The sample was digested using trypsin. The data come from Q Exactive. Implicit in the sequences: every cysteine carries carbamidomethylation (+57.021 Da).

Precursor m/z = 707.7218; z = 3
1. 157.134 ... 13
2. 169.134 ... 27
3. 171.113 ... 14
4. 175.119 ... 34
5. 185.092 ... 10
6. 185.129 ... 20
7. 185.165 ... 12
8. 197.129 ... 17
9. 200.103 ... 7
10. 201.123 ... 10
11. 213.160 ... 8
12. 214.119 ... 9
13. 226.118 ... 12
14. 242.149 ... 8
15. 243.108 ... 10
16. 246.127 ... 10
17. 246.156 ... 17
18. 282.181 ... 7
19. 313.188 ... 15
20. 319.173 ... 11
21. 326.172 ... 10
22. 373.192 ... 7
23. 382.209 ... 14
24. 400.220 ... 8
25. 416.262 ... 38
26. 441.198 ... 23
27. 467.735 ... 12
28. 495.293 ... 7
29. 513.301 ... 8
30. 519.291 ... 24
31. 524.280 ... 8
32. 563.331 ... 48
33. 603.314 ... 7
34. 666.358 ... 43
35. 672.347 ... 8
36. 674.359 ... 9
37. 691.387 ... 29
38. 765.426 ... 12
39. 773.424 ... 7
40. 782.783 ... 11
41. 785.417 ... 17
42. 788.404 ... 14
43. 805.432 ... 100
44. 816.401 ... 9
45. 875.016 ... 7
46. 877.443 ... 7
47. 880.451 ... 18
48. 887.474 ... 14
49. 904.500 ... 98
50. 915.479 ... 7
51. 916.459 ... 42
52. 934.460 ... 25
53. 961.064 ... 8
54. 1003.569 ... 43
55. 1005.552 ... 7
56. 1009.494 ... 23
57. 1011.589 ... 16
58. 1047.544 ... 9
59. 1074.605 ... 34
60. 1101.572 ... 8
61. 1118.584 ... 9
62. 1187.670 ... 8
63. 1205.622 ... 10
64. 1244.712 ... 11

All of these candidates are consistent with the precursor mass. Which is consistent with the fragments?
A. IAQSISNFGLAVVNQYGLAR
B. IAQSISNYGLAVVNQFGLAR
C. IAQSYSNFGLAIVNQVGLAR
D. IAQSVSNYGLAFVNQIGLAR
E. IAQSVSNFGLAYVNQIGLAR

IAQSISNYGLAVVNQFGLAR, listed as B. b and y ions matched: 7 for A, 18 for B, 6 for C, 6 for D and 6 for E.

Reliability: almost certain
Explained peaks: 157.134: a2 | 171.113: int GL | 175.119: y1 | 185.129: b2 | 200.103: int AQ | 201.123: int SI | 214.119: int VN | 242.149: int GLA | 243.108: int NQ | 246.156: y2 | 313.188: b3 | 382.209: b4-18 | 400.220: b4 | 416.262: y4 | 495.293: b5-18 | 513.301: b5 | 563.331: y5 | 674.359: y6-17 | 691.387: y6 | 788.404: y7-17 | 805.432: y7 | 877.443: b8 | 887.474: y8-17 | 904.500: y8 | 916.459: b9-18 | 934.460: b9 | 1003.569: y9 | 1047.544: b10 | 1074.605: y10 | 1118.584: b11 | 1244.712: y12